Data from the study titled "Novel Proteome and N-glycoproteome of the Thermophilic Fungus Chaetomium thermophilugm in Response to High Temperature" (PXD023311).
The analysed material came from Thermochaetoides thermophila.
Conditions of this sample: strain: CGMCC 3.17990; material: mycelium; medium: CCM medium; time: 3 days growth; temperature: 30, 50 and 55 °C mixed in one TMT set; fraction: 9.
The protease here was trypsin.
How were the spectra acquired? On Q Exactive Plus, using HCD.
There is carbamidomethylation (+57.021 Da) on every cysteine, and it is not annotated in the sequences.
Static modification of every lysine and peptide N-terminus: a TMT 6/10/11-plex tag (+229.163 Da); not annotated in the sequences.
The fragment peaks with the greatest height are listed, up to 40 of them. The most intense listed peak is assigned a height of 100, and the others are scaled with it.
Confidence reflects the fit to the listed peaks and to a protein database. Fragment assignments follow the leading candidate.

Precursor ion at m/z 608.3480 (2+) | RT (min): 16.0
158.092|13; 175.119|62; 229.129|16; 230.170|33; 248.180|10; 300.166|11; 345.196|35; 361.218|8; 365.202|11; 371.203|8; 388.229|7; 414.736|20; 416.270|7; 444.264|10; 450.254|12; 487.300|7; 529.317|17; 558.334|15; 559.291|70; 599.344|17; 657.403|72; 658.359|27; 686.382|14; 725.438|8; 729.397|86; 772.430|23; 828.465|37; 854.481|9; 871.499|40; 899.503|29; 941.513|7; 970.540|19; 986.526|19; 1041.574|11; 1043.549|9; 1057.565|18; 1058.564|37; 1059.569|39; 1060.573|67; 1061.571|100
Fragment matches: 175.12 is y1 +R, 388.23 is y4 +AAA, 487.30 is y5 +V, 558.33 is y6 +A, 657.40 is y7 +V, 772.43 is y8 +D, 871.50 is y9 +V, 345.20 is b1 +D, 444.26 is b2 +V, 559.29 is b3 +D, 658.36 is b4 +V, 729.40 is b5 +A, 828.47 is b6 +V, 899.50 is b7 +A, 970.54 is b8 +A, 1041.57 is b9 +A, 158.09 is y1-17, 229.13 is y2-17, 300.17 is y3-17, 371.20 is y4-17, 416.27 is a2, 599.34 is p-18^2, 230.17 is tag ion
Possible peptides:
1. DVDVAVAAAR (99%)
Precursor error: -0.6 ppm
Bonds covered: 9 of 9
Source protein: aldehyde dehydrogenase (NAD(+)) (CTHT_0006570, G0RYG1)
Position in protein: 151-160
Taxon: Chaetomium thermophilum
Measured neutral mass: 1214.681 Da
Order not fixed by the main ion series: none